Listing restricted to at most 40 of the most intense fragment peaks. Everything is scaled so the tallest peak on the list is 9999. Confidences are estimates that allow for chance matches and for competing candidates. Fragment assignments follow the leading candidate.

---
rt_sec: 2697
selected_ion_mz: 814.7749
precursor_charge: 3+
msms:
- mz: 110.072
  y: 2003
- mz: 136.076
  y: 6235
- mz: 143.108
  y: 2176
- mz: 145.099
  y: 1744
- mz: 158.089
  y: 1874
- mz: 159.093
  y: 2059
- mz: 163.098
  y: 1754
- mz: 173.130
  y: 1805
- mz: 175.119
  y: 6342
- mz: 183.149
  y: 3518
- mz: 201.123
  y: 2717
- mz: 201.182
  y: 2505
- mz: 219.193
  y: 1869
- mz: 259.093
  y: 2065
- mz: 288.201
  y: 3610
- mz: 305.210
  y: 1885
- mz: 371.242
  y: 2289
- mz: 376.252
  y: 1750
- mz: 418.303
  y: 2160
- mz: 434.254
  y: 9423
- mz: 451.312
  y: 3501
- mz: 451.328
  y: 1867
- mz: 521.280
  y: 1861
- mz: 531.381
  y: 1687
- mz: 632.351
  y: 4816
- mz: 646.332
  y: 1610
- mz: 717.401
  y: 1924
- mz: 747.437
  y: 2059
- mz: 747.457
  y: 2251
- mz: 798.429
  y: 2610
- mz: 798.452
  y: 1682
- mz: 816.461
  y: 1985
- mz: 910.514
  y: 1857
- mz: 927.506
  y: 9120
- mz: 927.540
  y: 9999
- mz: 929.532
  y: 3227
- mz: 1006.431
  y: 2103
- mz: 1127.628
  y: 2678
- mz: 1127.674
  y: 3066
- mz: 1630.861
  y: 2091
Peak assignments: y1 = 175.119, y2 = 288.201, whole tag = 305.210, b1 = 434.254, b3 = 632.351, y6 = 717.401, b5-H2O = 798.429, y8-NH3 = 910.514, y8 = 927.540, b6 = 929.532, y10 = 1127.628
ID: (itraq8)-EPTPSIASDISLPIATQELR
Conf.: probable, 90%
Chemical formula: C100[13C]7H180N27[15N]O36
Calculated monoisotopic mass: 2441.3320 Da
Mass error: -11.9 ppm
Matched intensity: 40%
Backbone bonds with an ion: 8 of 19
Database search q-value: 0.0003
From protein: Extended synaptotagmin 2 (ESYT2, A0ABI7VRF6)
Location: 728-747
Measured neutral mass: 2441.303 Da
Stretches of unproven order: P2-T3, P4-I6, A7-I10, S11-L12, P13-I14, A15-E18

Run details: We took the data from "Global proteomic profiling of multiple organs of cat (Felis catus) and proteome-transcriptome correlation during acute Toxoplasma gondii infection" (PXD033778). The sample under study is from Felis catus. Digested with trypsin. Instrument = TripleTOF 5600.